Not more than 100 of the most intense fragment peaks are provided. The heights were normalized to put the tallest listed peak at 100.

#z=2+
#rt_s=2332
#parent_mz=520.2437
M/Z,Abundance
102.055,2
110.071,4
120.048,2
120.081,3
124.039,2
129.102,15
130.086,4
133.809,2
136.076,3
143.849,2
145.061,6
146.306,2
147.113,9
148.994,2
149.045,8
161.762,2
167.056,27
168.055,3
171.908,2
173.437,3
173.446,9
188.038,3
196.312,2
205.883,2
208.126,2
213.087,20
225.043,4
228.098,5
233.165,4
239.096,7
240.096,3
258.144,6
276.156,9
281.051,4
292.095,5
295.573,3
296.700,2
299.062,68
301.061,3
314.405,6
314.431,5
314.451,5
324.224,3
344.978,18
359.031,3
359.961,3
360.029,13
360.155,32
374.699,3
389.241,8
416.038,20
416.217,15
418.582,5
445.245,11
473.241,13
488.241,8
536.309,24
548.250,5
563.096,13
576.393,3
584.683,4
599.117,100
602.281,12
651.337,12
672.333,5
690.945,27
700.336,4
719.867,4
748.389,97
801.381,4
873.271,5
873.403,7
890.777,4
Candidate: SGM[Oxidation]PDFLEK (0.99)
Mods: oxidation on M3
Molecular formula: C45H70N10O16S
Mass error: +3.5 ppm
Intensity explained: 36%
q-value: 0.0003
From protein: StAR-related lipid transfer protein 7, mitochondrial (STARD7, Q9NQZ5)
Location: 309-317
Species: Homo sapiens
Marked peaks: 102.06 immonium E; 120.08 immonium F; 129.10 y1-H2O; 130.09 y1-NH3; 145.06 b2; 147.11 y1; 228.10 b3-CH4SO; 258.14 y2-H2O; 276.16 y2; 292.10 b3; 360.16 internal PDF; 374.70 y6++; 389.24 y3; 473.24 internal PDFL; 488.24 parent-CH4SO++; 536.31 y4; 602.28 internal PDFLE; 651.34 y5; 700.34 b7-CH4SO; 748.39 y6

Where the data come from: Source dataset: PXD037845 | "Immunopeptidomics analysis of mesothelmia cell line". Organism: Homo sapiens. The peptides were analyzed without enzymatic digestion. Analysis was carried out on Orbitrap Fusion.